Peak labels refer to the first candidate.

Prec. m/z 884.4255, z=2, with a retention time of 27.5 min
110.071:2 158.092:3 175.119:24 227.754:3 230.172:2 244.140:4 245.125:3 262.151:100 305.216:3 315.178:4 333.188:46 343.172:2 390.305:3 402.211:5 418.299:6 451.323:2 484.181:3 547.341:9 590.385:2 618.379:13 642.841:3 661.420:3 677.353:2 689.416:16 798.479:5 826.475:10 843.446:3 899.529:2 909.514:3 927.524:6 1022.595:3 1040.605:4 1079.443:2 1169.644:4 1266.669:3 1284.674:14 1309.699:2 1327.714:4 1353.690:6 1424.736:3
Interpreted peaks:
mz,ion
175.119,y1
262.151,y2
333.188,y3
484.181,y4
1079.443,y9
418.299,b1
547.341,b2
618.379,b3
689.416,b4
826.475,b5
927.524,b6
1040.605,b7
1169.644,b8
1284.674,b9
642.841,b9++
158.092,y1-NH3
244.140,y2-H2O
245.125,y2-NH3
315.178,y3-H2O
909.514,b6-H2O
1022.595,b7-H2O
1266.669,b9-H2O
390.305,a1
590.385,a3
661.420,a4
798.479,a5
899.529,a6
110.071,H immonium
305.216,cleaved tag
Candidate: (+304.21)-LEAAHTLEDC(+47.98)ASR [probable]
Formula: C65[13C]7H119N19[15N]2O28S
Monoisotopic mass: 1766.8430 Da
Explained intensity: 90%
Protein: Kinesin light chain 2 (KLC2, Q9H0B6)
Protein positions: 465-477
Organism: Homo sapiens
Neutral mass: 1766.836 Da
Residues whose order the peaks leave open: none

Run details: Taxon: Homo sapiens. Recorded for this sample: material: cells. The enzyme used for digestion was trypsin. The data were collected using HCD fragmentation.